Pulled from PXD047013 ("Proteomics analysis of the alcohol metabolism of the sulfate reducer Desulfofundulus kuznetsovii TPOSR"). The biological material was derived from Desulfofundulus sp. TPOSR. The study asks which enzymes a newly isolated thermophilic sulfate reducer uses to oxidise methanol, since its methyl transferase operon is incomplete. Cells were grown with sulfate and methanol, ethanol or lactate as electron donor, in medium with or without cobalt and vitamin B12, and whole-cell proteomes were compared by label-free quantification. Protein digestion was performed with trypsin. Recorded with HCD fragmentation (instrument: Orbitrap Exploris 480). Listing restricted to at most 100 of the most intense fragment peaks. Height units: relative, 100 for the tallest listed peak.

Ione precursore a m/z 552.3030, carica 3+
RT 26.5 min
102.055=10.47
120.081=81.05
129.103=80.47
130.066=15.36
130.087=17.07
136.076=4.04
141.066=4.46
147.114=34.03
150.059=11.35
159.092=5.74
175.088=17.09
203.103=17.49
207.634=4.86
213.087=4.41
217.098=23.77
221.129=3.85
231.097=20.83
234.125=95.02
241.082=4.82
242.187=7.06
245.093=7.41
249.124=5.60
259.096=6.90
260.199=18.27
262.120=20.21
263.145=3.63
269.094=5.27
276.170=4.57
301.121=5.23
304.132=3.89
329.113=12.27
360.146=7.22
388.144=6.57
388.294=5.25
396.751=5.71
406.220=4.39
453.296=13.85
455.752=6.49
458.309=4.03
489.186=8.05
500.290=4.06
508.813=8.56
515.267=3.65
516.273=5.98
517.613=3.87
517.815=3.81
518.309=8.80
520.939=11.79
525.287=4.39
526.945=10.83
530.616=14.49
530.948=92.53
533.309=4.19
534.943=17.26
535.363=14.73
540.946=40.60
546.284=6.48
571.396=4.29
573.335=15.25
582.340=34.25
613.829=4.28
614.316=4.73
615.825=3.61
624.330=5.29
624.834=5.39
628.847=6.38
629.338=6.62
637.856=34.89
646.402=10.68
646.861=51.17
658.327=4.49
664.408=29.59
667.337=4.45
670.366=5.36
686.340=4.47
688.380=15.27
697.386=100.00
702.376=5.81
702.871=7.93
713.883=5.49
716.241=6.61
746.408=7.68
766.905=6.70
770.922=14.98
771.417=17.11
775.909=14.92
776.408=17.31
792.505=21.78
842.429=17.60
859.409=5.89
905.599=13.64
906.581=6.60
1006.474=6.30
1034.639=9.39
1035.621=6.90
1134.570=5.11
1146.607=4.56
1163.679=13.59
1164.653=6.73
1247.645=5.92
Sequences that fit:
1. NFTEEELKEFKIK [90%]
Mods: none
Explained intensity: 60%
Protein match: Dissimilatory sulfite reductase alpha subunit (SAMN02745219_00872, A0A1M6D9M2)
Observed mass: 1653.887 Da
Stretches of unproven order: none
Labelled peaks:
y11(2+): 697.386
a2: 234.125
imm F: 120.081
y1-H2O: 129.103
y10(2+): 646.861
y10-H2O(2+): 637.856
y9(2+): 582.340
y1: 147.114
y5: 664.408
y6: 792.505
TE internal: 231.097
b2: 262.120
y2: 260.199
TE-CO internal: 203.103
y12(2+) iso1: 771.417
y1-NH3: 130.087
y11-H2O(2+): 688.380
y9-H2O(2+): 573.335
y12(2+): 770.922
y4: 535.363
y7(2+): 453.296
y9: 1163.679
y5-H2O: 646.402
imm E: 102.055
y8: 1034.639
y8-H2O(2+): 508.813
TEEE internal: 489.186
b2-NH3: 245.093
y2-H2O: 242.187
EE internal: 259.096
y6(2+): 396.751
FT internal: 249.124
y3: 388.294
EE-H2O internal: 241.082
FK internal: 276.170
TE-H2O internal: 213.087
KEFK internal: 533.309
FT-CO internal: 221.129
y8(2+): 517.815